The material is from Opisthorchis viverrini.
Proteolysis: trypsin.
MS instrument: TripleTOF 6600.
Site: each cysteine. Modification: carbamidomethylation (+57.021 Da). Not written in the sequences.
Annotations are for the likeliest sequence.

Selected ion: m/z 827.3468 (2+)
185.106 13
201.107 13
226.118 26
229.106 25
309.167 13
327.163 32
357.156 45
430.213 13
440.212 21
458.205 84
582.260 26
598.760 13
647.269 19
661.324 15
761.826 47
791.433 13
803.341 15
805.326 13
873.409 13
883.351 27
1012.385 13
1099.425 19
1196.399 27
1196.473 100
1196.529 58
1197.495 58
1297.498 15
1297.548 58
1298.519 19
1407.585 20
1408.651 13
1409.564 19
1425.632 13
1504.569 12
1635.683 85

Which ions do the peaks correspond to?
m/z 582.260: y4
m/z 883.351: y6 +WD
m/z 1012.385: y7 +E
m/z 1099.425: y8 +S
m/z 1196.473: y9 +P
m/z 598.760: y9++
m/z 1297.548: y10 +T
m/z 1425.632: y11 +Q
m/z 761.826: y12++ +P
m/z 229.106: b2 +MP
m/z 357.156: b3 +Q
m/z 458.205: b4 +T
m/z 1407.585: y11-H2O
m/z 440.212: b4-H2O
m/z 201.107: a2
m/z 430.213: a4
m/z 226.118: int PQ
m/z 327.163: int PQT
m/z 1197.495: y9 isotope

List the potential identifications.
MPQTPSEWDEYDR
Certainty: 99%

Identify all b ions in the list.
b2, b3 and b4.

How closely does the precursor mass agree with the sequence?
Expected m/z 827.3461; deviation +0.8 ppm.